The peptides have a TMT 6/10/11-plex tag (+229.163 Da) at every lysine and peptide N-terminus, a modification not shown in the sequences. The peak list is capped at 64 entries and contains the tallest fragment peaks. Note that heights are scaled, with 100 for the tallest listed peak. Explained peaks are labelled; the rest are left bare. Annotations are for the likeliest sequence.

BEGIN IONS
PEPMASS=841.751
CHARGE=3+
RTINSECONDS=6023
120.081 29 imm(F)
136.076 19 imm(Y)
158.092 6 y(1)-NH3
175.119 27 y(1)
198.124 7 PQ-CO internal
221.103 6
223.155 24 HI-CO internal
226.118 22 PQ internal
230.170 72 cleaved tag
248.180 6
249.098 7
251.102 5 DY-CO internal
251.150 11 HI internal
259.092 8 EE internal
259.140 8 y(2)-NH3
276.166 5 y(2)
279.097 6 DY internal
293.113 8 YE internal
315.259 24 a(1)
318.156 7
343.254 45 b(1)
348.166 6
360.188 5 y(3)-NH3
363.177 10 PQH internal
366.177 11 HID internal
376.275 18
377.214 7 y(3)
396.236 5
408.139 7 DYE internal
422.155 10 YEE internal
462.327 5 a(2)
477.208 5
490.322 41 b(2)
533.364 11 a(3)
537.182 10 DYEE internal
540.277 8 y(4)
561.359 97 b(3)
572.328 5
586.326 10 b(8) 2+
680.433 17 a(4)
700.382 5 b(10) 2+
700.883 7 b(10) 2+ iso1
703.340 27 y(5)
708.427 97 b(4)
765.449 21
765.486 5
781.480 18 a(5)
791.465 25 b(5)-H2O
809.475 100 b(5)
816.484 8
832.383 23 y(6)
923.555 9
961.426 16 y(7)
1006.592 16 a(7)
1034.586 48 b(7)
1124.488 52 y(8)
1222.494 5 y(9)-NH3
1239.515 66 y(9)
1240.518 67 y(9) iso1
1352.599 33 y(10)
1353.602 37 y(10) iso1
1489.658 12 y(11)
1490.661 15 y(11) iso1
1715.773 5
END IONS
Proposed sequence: IFAFTPQHIDYEEYYTTR [confident]
Mods: only the fixed ones; Intensity explained: 91%; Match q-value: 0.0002; Order taken from the database: P6-Q7

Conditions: Sample: Drosophila melanogaster. Sample conditions: run type: fraction series; strain: w1118; material: thorax (skeletal muscle), male; mixed conditions: age 1 week and 8 weeks; fraction: 9. The enzyme used for digestion was trypsin. Instrument and fragmentation method: Orbitrap Fusion, HCD.